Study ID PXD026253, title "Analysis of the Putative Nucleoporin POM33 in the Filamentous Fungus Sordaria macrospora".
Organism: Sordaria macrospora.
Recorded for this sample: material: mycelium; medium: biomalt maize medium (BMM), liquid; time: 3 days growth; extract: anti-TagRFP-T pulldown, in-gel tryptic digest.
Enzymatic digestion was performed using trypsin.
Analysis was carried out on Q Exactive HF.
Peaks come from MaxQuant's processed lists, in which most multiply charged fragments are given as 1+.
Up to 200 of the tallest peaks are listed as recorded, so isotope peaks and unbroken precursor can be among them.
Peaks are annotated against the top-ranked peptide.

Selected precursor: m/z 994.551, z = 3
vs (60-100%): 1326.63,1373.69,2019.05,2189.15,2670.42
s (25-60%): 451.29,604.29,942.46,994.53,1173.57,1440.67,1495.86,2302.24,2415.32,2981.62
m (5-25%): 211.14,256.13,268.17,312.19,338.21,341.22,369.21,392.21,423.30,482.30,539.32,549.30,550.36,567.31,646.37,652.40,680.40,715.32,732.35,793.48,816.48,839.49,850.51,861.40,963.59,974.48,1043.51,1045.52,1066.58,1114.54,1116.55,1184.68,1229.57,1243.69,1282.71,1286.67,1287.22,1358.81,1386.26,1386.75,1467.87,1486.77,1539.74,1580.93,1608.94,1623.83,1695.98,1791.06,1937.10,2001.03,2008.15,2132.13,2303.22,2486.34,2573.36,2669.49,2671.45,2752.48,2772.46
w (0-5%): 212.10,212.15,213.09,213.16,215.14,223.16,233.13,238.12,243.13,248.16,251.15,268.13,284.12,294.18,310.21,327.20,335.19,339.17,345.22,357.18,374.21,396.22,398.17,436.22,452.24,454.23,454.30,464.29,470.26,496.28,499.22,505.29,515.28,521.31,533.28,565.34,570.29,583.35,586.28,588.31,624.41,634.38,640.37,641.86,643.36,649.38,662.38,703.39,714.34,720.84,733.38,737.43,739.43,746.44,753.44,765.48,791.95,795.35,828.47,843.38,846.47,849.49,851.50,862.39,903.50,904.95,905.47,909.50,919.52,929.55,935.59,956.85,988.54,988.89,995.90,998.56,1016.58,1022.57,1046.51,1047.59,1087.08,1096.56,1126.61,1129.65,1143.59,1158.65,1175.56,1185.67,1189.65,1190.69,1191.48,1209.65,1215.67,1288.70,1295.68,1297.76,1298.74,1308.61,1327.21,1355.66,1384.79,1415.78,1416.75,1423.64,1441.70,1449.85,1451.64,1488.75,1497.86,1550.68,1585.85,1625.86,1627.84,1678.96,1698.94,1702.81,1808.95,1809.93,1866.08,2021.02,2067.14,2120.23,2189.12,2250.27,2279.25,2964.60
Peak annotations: y2 +TK = 248.16, y3 +S = 335.19, y4 +G = 392.21, y6 +PD = 604.29, y7 +Q = 732.35, y8 +E = 861.40, y9 +I = 974.48, y10 +A = 1045.52, y11 +A = 1116.55, y12 +G = 1173.57, y13 +I = 1286.67, y14 +S = 1373.69, y15 +I = 1486.77, y16 +H = 1623.83, y18 +GQ = 1808.95, y18 2+ = 904.95, y20 +PI = 2019.05, y21 +L = 2132.13, y21 2+ = 1066.58, y22 +G = 2189.15, y23 +L = 2302.24, y24 +I = 2415.32, y25 +A = 2486.34, y25 2+ = 1243.69, y26 +S = 2573.36, y26 2+ = 1287.22, y27 +P = 2670.42, y28 2+ +T = 1386.26, y29 3+ +P = 956.85, b2 +LP = 211.14, b3 +T = 312.19, b5 +PS = 496.28, b6 +A = 567.31, b7 +I = 680.40, b8 +L = 793.48, b9 +G = 850.51, b10 +L = 963.59, b14 = 1358.81, b15 +H = 1495.86, b16 +I = 1608.94, b17 +S = 1695.98, b19 +IG = 1866.08, b20 +A = 1937.10, b21 +A = 2008.15, b23 +IE = 2250.27, b24 2+ +Q = 1189.65, y4-H2O = 374.21, y6-H2O = 586.28, y7-H2O = 714.34, y7-NH3 = 715.32, y8-H2O = 843.38, y14-H2O = 1355.66, y20-H2O = 2001.03, y27-NH3 2+ = 1327.21, b3-H2O = 294.18, b6-H2O = 549.30, b7-H2O = 662.38, b15-H2O 2+ = 739.43, b17-NH3 = 1678.96, b17-H2O 2+ = 839.49, b18-H2O = 1791.06, a6 = 539.32, a7 = 652.40, a10 = 935.59, a15 = 1467.87, precursor-H2O 3+ = 988.54, precursor-NH3 3+ = 988.89, precursor = 2981.62, internal PD = 213.09, internal IE-CO = 215.14, internal HI-CO = 223.16, internal PSA-H2O = 238.12, internal IE = 243.13, internal HI = 251.15, internal PSA = 256.13, internal GLP = 268.17, internal TPSA = 357.18, internal PSAI = 369.21, internal PIGQ = 396.22, internal QPDG = 398.17, internal PTPSA = 454.23, internal PSAIL = 482.30, internal PIGQH = 533.28, internal PIGQHI = 646.37, b2 isotope = 212.15, y28 2+ isotope = 1386.75
Rank 1: LPTPSAILGLPIGQHISIGAAIEQPDGSTK, probability 99%
Chemical formula: C133H221N35O42; Calculated monoisotopic mass: 2980.6233 Da; Matched intensity: 66%; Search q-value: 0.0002; Protein: NADH-cytochrome b5 reductase (SMACR_08879, A0A8S9A0G8); Residues: 85-114; Species: Sordaria macrospora; Precursor neutral mass: 2980.631 Da; Order not shown by the fragments: P11-I12, G13-Q14, P25-D26, T29-K30